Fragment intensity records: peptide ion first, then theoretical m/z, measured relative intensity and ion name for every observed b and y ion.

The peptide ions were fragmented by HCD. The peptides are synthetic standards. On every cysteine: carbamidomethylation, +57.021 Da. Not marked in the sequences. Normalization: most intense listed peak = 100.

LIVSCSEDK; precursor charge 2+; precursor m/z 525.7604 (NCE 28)
m=147.113 i=0.4 y1
m=227.175 i=35.0 b2
m=262.140 i=2.1 y2
m=326.244 i=2.8 b3
m=412.676 i=4.5 y7^2
m=413.276 i=0.3 b4
m=469.218 i=1.1 y8^2
m=478.214 i=2.8 y4
m=638.245 i=6.2 y5
m=725.277 i=31.0 y6
m=824.345 i=100.0 y7
m=937.430 i=6.9 y8

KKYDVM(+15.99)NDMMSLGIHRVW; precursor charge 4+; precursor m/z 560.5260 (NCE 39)
m=129.102 i=100.0 b2^2
m=205.097 i=32.2 y1
m=257.197 i=9.0 b2
m=268.147 i=2.5 b4^2
m=299.166 i=39.0 y4^2
m=304.166 i=4.8 y2
m=355.708 i=7.5 y5^2
m=384.219 i=21.8 y6^2
m=420.261 i=5.9 b3
m=440.761 i=13.9 y7^2
m=460.267 i=37.9 y3
m=484.277 i=17.4 y8^2
m=505.734 i=10.8 b8^2
m=549.797 i=13.7 y9^2
m=571.254 i=5.8 b9^2
m=597.326 i=99.3 y4
m=615.318 i=5.5 y10^2
m=634.356 i=15.7 b5
m=672.831 i=3.5 y11^2
m=710.410 i=21.2 y5
m=729.853 i=3.4 y12^2
m=767.431 i=97.9 y6
m=781.391 i=3.9 b6
m=880.515 i=24.1 y7
m=967.547 i=46.3 y8
m=1098.588 i=12.7 y9

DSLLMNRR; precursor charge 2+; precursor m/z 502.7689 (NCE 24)
m=175.119 i=7.3 y1
m=203.066 i=2.3 b2
m=288.655 i=0.7 y4^2
m=316.150 i=6.6 b3
m=331.220 i=0.4 y2
m=345.197 i=1.9 y5^2
m=401.739 i=3.4 y6^2
m=429.234 i=3.8 b4
m=445.255 i=100.0 y7^2
m=445.263 i=100.0 y3
m=560.275 i=2.5 b5
m=576.303 i=3.0 y4
m=674.318 i=0.5 b6
m=689.388 i=1.5 y5
m=830.419 i=3.6 b7